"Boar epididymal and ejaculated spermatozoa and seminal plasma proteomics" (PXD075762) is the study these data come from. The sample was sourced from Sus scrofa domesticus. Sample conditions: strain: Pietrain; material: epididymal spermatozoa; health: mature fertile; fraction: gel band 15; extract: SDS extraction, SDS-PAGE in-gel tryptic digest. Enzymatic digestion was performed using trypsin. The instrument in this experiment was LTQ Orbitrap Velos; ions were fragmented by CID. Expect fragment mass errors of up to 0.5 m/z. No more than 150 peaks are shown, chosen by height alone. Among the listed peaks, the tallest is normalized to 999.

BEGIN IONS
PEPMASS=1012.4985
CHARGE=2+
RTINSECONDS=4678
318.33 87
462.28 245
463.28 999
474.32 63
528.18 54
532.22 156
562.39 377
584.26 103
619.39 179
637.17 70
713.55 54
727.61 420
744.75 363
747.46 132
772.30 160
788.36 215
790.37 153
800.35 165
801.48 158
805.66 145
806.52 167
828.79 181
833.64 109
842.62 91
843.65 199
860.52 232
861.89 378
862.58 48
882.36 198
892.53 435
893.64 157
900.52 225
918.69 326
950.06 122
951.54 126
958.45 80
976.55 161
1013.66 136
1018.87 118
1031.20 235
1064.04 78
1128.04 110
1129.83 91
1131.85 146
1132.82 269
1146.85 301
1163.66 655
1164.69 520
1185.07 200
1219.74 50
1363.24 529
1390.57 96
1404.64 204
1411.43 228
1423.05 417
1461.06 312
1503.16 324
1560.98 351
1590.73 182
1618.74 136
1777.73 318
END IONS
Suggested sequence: AEN[Deamidated]TFVVVGITSWGVGC[Carbamidomethyl]AR
Probability correct: 0.75
Competing matches: AENTFVVVGITSWGVGC[Carbamidomethyl]AR selected as M+1 (confidence 0.10)
Neutral mass: 2022.982 Da
Peaks accounted for (best match):
ion	m/z
y4	463.28
y5	562.39
y6	619.39
y7-NH3	788.36
y7	805.66
a8	833.64
b8-H2O	843.65
y8	892.53
y8+i	893.64
b9-H2O	900.52
b9	918.69
y9-NH3	976.55
b11	1132.82
y11	1163.66
y11+i	1164.69
b12	1219.74
y14	1461.06
b16	1618.74